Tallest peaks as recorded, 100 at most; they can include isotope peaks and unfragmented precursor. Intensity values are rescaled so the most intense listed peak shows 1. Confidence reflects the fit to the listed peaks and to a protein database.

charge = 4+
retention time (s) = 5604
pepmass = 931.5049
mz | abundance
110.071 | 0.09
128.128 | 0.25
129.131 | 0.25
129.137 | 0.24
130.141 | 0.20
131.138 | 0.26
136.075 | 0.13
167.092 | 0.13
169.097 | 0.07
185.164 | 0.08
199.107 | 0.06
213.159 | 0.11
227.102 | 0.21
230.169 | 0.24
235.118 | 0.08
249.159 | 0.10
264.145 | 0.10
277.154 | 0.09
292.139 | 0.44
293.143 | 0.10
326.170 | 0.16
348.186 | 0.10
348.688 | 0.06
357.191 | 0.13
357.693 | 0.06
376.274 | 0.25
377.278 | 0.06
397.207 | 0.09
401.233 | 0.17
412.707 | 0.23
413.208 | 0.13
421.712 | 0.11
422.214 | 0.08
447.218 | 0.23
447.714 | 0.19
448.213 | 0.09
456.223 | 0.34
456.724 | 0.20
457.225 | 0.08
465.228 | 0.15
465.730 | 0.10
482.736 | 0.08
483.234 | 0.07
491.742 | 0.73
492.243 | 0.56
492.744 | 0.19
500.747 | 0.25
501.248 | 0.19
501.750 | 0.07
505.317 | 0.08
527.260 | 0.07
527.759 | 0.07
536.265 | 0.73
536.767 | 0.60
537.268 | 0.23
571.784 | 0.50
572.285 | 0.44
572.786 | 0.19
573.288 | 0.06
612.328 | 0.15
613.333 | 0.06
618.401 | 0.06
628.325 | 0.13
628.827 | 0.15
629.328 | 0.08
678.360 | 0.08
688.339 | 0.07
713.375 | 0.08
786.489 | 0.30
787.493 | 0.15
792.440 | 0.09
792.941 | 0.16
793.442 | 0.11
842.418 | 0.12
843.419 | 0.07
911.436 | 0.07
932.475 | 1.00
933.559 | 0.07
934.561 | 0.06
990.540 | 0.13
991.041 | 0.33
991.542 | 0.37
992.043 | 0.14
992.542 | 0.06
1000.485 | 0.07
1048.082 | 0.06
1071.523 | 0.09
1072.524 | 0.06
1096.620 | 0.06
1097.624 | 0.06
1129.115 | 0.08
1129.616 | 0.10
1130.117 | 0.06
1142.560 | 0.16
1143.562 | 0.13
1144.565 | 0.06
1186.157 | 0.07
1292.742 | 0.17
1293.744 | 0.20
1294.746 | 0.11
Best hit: (+229.16)-GNPNTESAAALVIYLPEVAPH(+57.02)PVYFPALEK(+229.16)
Confidence: 0.75
Also possible: none of these, 0.25
Precursor neutral mass: 3721.990 Da
Interpreted peaks: y5 786.489, reporter ion 131.138, y1 376.274, reporter ion 129.131, reporter ion 128.128, whole tag 230.169, reporter ion 129.137, reporter ion 130.141, y9 M+1 1293.744, b2 401.233, y9 1292.742, y11++ M+1 792.941, b10 1142.560, PEV internal 326.170, y5 M+1 787.493, b4 612.328, y15++ 990.540, b10 M+1 1143.562, immonium Y 136.075, b6 842.418, y9 M+2 1294.746, y11++ M+2 793.442, immonium H 110.071, y11++ 792.440, b9 1071.523, PEVA internal 397.207, y2 505.317, b5 713.375, y6 933.559, PEVAPH(+57.02) internal 688.339, b7-H2O 911.436, b6 M+1 843.419, b8 1000.485, y3 618.401, y7 M+1 1097.624, y6 M+1 934.561, y7 1096.620, y1 M+1 377.278, b10 M+2 1144.565, b9 M+1 1072.524, b4 M+1 613.333

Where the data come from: The sample was sourced from Mus musculus. Experimental condition: material: CD4+ T cell blasts; extract: streptavidin affinity purification; mixed: p110δ-AviTag vs control pull-down, unstimulated vs TCR-stimulated. The protein sample was treated with trypsin for digestion. Setup: Q Exactive Plus, HCD.